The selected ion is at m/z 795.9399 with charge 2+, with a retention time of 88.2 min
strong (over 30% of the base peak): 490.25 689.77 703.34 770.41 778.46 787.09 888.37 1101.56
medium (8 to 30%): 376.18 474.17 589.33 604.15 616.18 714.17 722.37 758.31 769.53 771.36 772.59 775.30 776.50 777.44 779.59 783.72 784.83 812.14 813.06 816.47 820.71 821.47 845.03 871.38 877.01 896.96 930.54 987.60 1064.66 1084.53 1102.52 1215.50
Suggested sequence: IVFEDGNINVNK[TMT6plex], probability 99%
Elemental formula: C68[13C]4H116N17[15N]O22
Theoretical neutral mass: 1589.8616 Da
Precursor error: +2.3 ppm
Cleavages seen: 10 of 11
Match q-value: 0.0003
From protein: Dihydropyrimidinase-related protein 1 (CRMP1, Q14194)
Residues: 452-463
Neutral mass: 1589.865 Da
Residues the ladder does not order: I1-V2
Peak annotations: y4 (703.34), y10++ (689.77), y2 (490.25), prec-H2O++ (787.09), b8 (888.37), b10 (1101.56), y7 (987.60), y8 (1102.52), y5 (816.47), y3 (589.33), y9++ (616.18), b8-NH3 (871.38), y1 (376.18), b7-NH3 (758.31), y6 (930.54), b7 (775.30), y8-H2O or b10-NH3 (1084.53), b5 (604.15), b11 (1215.50)

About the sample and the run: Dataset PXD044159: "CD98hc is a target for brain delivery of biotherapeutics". The sample originates from Homo sapiens. Peptides were produced with trypsin as the protease. For these measurements the instrument was Orbitrap Fusion and fragmentation was done by CID. Fragment m/z values are accurate only to about 0.5.